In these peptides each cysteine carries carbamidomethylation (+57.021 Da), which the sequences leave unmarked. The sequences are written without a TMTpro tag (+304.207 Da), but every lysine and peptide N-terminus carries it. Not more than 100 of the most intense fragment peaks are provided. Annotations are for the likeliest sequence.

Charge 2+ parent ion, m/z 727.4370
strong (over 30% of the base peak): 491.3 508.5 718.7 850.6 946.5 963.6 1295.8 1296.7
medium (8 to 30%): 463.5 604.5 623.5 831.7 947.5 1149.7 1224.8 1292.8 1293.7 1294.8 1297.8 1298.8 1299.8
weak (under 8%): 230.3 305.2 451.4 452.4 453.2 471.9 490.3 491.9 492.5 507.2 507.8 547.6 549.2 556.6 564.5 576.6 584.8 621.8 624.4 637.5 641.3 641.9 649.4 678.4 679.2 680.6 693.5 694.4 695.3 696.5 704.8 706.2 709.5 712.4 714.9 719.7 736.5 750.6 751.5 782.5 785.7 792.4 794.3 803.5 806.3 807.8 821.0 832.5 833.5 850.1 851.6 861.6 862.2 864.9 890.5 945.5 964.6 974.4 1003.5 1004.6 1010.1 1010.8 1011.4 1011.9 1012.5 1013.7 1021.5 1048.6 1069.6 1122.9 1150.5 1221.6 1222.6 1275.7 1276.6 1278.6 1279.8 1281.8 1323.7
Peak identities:
ion	m/z
y1	451.4
y1+i	452.4
a1	463.5
b1	491.3
y2	508.5
b2	604.5
y3	623.5
y3+i	624.4
p-18(2+)	718.7
y4	736.5
b4	831.7
y5	850.6
y5+i	851.6
b5	946.5
b5+i	947.5
y6	963.6
y6+i	964.6
b6	1003.5
b6+i	1004.6
Leading candidate: WINIDGK (99%)
Modifications: only the fixed ones
Monoisotopic mass: 1452.8586 Da
Precursor error: +0.6 ppm
Share of listed intensity explained: 54%
Source protein: Regulator of G-protein signaling 9 (Rgs9, O54828)
Protein's organism: Mus musculus
Precursor neutral mass: 1452.859 Da
Order not shown by the fragments: none

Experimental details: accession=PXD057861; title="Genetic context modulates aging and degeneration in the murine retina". Taxon: Mus musculus. Sample details: material: retina; mixed conditions: nine mouse strains at 4, 12 and 18 months, both sexes, plus pooled carrier channel. For digestion, trypsin was used. The instrument was Orbitrap Eclipse, and the fragmentation method was CID. Low-resolution MS/MS; allow 0.5 m/z on fragment masses.